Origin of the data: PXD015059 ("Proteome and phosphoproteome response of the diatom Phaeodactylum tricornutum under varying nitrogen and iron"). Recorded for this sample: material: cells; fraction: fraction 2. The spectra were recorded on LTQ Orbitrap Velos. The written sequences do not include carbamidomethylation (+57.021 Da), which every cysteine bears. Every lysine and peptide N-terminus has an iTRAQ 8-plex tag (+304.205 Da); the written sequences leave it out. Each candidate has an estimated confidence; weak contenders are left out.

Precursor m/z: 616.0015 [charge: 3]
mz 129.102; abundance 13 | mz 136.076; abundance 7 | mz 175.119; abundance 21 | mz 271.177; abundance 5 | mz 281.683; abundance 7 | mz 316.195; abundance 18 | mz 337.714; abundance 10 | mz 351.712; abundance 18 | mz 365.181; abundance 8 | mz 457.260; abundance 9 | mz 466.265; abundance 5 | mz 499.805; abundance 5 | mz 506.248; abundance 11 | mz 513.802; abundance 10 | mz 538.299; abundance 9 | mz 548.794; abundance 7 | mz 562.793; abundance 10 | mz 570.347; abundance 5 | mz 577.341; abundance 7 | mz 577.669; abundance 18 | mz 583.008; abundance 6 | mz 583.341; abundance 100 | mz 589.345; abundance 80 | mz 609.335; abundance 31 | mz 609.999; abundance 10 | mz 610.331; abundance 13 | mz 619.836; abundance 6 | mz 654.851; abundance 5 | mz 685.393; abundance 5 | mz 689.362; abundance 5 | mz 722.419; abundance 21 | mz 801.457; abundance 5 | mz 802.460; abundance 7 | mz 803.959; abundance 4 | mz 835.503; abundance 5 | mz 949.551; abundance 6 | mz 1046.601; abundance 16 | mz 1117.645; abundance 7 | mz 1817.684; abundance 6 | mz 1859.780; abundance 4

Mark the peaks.
| m/z | ion |
|---|---|
| 583.341 | prec-98^3 |
| 609.335 | y5 |
| 722.419 | y6 |
| 175.119 | y1 |
| 351.712 | b4-98^2 |
| 316.195 | b3-98^2 |
| 1046.601 | y9 |
| 610.331 | prec-17^3 |
| 506.248 | b6^2 |
| 609.999 | prec-18^3 |
| 562.793 | b7^2 |
| 513.802 | b7-98^2 |
| 538.299 | y4 |
| 457.260 | b6-98^2 |
| 365.181 | b3^2 |
| 1117.645 | y10 |
| 136.076 | imm Y |
| 281.683 | b2^2 |
| 949.551 | y8 |
| 570.347 | b8-98^2 |
| 654.851 | b9^2 |
| 271.177 | y2-17 |
| 466.265 | y8-18^2 |
| 835.503 | y7 |
| 689.362 | b10-18^2 |

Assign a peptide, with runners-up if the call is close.
TRS[+79.9663]APNLLASYIR
Confidence in the match: high

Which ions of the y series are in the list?
y1, y4, y5, y6, y7, y8, y9 and y10.

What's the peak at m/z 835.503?
That's y7 at m/z 835.503, in other words the last 7 residues (LLASYIR), charge 1+.

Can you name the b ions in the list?
b2, b3, b6, b7 and b9.

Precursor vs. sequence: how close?
Error +0.6 ppm vs. calculated m/z 616.0012.